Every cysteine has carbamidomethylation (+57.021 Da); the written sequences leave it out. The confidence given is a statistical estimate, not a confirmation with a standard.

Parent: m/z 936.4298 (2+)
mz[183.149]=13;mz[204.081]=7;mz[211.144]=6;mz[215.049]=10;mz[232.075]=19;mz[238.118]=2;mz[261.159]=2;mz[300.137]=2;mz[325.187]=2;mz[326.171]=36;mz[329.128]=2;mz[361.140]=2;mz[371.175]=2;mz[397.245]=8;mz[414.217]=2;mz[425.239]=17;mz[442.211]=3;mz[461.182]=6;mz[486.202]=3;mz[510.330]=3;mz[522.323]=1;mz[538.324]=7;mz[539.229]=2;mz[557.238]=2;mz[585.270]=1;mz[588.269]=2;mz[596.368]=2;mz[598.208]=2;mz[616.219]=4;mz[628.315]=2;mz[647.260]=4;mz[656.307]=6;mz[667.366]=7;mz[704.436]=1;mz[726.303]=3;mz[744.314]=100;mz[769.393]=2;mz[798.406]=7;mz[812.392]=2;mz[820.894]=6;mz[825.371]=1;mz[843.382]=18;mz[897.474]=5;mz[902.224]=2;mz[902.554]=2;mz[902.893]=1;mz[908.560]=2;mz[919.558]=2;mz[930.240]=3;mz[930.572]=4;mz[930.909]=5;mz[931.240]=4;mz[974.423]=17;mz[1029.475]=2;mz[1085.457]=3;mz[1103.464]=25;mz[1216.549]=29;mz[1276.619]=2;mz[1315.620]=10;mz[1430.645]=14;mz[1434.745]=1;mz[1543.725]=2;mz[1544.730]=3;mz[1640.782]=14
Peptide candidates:
#1 ACPLDVLEMVPWD[Dehydrated]GCK [0.90]
Calculated mass: 1870.8416 Da; Precursor mass error: +1.8 ppm; Bond coverage: 11 of 15; Residues the ladder does not order: A1-C2, D13-K16
Fragment ions:
int PL-CO	183.149
a2	204.081
int PL	211.144
b2	232.075
int PLD	326.171
b3	329.128
int CPL	371.175
a4	414.217
int PLDV	425.239
b4	442.211
y4	461.182
int CPLD	486.202
int PLDVL	538.324
b5-H2O	539.229
b5	557.238
int PWD[Dehydrated]GC	598.208
a6	628.315
y5	647.260
b6	656.307
int PLDVLE	667.366
y6-H2O	726.303
y6	744.314
b7	769.393
y14^2	820.894
y7-H2O	825.371
y7	843.382
y8	974.423
b9	1029.475
y9-H2O	1085.457
y9	1103.464
y10	1216.549
y11	1315.620
y12	1430.645
y13	1543.725
y13 iso1	1544.730
y14	1640.782

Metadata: Organism(s): Synechocystis sp. PCC 6803 substr. GT-I. enzyme=trypsin. Data were collected with HCD fragmentation on Q Exactive HF.